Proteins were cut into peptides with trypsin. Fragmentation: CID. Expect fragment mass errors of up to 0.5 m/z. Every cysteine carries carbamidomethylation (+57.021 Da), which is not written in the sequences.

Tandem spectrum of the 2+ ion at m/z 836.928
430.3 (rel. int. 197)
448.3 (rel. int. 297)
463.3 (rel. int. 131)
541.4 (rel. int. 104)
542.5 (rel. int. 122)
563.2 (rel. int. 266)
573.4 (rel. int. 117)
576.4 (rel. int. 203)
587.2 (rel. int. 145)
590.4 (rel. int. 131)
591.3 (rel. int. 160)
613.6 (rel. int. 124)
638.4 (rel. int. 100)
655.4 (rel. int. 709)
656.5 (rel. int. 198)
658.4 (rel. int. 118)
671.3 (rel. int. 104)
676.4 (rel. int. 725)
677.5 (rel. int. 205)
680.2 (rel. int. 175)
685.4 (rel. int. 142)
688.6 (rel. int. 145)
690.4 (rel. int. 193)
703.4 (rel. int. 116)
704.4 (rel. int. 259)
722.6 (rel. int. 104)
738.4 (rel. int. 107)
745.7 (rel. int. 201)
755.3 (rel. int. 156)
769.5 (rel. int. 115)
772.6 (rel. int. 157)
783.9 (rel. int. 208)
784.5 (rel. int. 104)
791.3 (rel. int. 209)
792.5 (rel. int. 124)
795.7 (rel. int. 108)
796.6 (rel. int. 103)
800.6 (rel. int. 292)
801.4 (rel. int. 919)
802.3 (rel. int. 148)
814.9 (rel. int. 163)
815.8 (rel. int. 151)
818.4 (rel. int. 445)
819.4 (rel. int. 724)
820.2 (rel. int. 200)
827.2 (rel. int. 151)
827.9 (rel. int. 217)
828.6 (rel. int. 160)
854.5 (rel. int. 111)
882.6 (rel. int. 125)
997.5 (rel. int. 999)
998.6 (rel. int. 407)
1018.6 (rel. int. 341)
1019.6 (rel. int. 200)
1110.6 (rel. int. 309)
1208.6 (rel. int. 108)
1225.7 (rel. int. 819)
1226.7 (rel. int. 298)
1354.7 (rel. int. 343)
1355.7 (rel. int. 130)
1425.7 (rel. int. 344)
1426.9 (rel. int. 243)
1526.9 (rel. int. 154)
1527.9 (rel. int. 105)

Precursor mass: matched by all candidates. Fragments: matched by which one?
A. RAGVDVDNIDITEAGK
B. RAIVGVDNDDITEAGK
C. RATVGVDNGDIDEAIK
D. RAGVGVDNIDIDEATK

Answer: D (RAGVGVDNIDIDEATK). The counts of b and y ions that match are 2 for A, 1 for B, 4 for C and 15 for D.

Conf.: 0.99
Matched peaks: y4 at 448.3 | y5 at 563.2 | b7-NH3 at 638.4 | b7 at 655.4 | b7 13C at 656.5 | y6-H2O at 658.4 | y6 at 676.4 | y6 13C at 677.5 | b8 at 769.5 | y7 at 791.3 | y7 13C at 792.5 | prec-H2O++ at 827.9 | a9 at 854.5 | b9 at 882.6 | b10 at 997.5 | b10 13C at 998.6 | y9 at 1018.6 | y9 13C at 1019.6 | b11 at 1110.6 | b12-NH3 at 1208.6 | b12 at 1225.7 | b12 13C at 1226.7 | b13 at 1354.7 | b13 13C at 1355.7 | b14 at 1425.7 | b14 13C at 1426.9